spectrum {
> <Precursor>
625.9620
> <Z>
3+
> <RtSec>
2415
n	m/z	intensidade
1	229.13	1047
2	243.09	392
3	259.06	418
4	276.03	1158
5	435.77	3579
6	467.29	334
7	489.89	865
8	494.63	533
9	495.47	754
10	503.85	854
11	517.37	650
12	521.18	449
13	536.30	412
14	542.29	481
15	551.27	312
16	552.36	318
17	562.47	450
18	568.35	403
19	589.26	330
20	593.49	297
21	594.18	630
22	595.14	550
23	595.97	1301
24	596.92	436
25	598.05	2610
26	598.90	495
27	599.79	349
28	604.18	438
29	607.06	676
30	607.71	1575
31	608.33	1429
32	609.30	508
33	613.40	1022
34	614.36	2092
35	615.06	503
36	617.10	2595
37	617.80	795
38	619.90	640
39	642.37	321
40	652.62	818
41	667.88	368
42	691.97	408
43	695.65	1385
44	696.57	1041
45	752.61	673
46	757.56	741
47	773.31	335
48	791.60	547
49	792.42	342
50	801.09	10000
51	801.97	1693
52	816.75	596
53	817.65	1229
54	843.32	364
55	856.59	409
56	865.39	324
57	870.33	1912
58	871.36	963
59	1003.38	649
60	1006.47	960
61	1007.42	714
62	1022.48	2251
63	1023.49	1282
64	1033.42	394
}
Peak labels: 542.29: y4, 613.40: y5 +A, 773.31: y6 +C(+57.02), 870.33: y7 +P, 435.77: y7^2, 1033.42: y8 +Y, 517.37: y8^2, 642.37: y10^2 +HI, 691.97: y11^2 +V, 757.56: y12^2 +M, 801.09: y13^2 +S, 276.03: b2 +FQ, 843.32: b7, 1006.47: b8 +Y, 503.85: b8^2, 552.36: b9^2 +P, 667.88: b11^2 +C(+57.02)A, 259.06: b2-NH3, 871.36: y7 13C, 1007.42: b8 13C
Candidate: FQSMVHIYPC(+57.02)AFYGR, near certain, 99%
Formula: C87H122N22O21S2
Calculated mass: 1874.8596 Da
Precursor error: +2.4 ppm
Share of listed intensity explained: 41%
Bond coverage: 9 of 14
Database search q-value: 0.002
Observed mass: 1874.864 Da
Cleavage: one end was not made by the enzyme
Stretches of unproven order: F1-Q2, H6-I7, F12-R15

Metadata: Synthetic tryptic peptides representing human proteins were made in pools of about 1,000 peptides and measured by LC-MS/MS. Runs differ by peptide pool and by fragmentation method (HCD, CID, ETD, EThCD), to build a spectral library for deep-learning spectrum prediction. Experimental condition: run type: standard; material: synthetic tryptic peptide pool. Acquired on Orbitrap Fusion ETD with CID. Fragments were measured at unit resolution, so match them within 0.5 m/z. These are synthetic peptides, not a digest.